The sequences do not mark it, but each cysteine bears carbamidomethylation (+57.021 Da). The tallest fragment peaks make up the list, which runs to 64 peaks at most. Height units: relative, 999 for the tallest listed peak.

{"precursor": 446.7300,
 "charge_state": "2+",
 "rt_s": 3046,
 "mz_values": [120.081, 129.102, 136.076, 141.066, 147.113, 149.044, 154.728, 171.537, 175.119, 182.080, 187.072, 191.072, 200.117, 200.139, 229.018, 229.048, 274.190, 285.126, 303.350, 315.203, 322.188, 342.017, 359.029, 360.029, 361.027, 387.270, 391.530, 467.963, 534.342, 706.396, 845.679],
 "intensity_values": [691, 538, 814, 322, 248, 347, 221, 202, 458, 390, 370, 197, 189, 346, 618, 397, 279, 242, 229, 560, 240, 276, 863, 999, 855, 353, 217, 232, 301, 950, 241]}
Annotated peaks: 120.081 imm. F, 175.119 y1, 187.072 b2, 274.190 y2, 387.270 y3, 534.342 y4, 706.396 y6
Interpretation: ADGDFLVR (99%)
Modifications: none; Chemical formula: C39H61N11O13; Calculated monoisotopic mass: 891.4450 Da; Mass error: +0.5 ppm; Cleavages seen: 5 of 7; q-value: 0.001; From protein: SHC-transforming protein 2 (SHC2, P98077); Organism: Homo sapiens; Observed mass: 891.445 Da

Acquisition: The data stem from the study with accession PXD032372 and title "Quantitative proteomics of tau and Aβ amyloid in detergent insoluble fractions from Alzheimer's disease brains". The biological source of the sample is Homo sapiens. The proteins had been digested by trypsin. How were the spectra acquired? On Orbitrap Eclipse, using HCD.